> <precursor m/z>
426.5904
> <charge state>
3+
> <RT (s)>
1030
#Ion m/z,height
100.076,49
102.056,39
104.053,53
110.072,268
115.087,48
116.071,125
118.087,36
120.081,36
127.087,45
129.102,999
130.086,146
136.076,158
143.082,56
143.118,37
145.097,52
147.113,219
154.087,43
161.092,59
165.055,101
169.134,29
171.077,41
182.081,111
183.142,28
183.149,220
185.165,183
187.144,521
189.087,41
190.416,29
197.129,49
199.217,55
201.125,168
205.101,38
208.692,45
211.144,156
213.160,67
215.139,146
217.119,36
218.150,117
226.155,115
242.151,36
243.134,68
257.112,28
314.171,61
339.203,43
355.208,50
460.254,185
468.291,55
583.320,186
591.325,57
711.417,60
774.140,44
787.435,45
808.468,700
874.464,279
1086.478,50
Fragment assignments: y(1) (147.113), y(2) (218.150), y(3) (355.208), y(4) (468.291), y(5) (583.320), y(6) (711.417), y(7) (808.468), y(1)-H2O (129.102), y(1)-NH3 (130.086), y(2)-NH3 (201.125), y(8)-H2O++ (460.254), b(2)-NH3 (211.144), internal-PKDIH (591.325), immonium E (102.056), immonium H (110.072)
Call: KVIEPKDIHAK
Conf.: 0.99
Could also be: n/a
Chemical formula: C58H100N16O16
Calculated monoisotopic mass: 1276.7503 Da
Explained intensity: 51%
Cleavages seen: 7 of 10
Protein's organism: Homo sapiens
Measured neutral mass: 1276.749 Da

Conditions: Material from Homo sapiens was analysed. No protease digestion was performed before the peptides were measured. The mass spectrometer was Q Exactive HF.